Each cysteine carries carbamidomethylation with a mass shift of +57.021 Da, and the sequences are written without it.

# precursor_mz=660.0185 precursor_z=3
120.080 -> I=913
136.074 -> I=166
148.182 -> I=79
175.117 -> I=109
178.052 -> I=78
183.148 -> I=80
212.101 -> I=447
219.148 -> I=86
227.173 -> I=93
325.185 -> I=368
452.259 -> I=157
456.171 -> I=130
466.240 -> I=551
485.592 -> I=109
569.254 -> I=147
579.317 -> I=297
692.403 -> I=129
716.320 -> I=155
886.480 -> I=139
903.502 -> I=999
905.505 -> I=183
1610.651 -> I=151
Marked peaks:
y8 903.50
imm. F 120.08
y4 466.24
internal-PN 212.10
internal-PNL 325.19
y5 579.32
imm. Y 136.07
y8^2 452.26
b6 716.32
b5 569.25
y8-17 886.48
b4 456.17
y6 692.40
y1 175.12
internal-LI 227.17
First choice: PDENIFLFVPNLIGYAR (99%)
Modifications: none
Molecular formula: C94H140N22O25
Bond coverage: 8 of 16
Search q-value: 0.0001
Protein: CDP-diacylglycerol--inositol 3-phosphatidyltransferase (CDIPT, O14735)
Location: 2-18
Taxon: Homo sapiens
Measured neutral mass: 1977.034 Da

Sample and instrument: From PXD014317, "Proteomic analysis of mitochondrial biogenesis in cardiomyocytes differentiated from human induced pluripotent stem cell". Species listed for the study: Homo sapiens and Mus musculus. Sample conditions: material: iPSC-derived cardiomyocytes; time: day 115 of differentiation; extract: mitochondria-enriched protein extract. The protein sample was treated with trypsin for digestion. MS instrument: Q Exactive.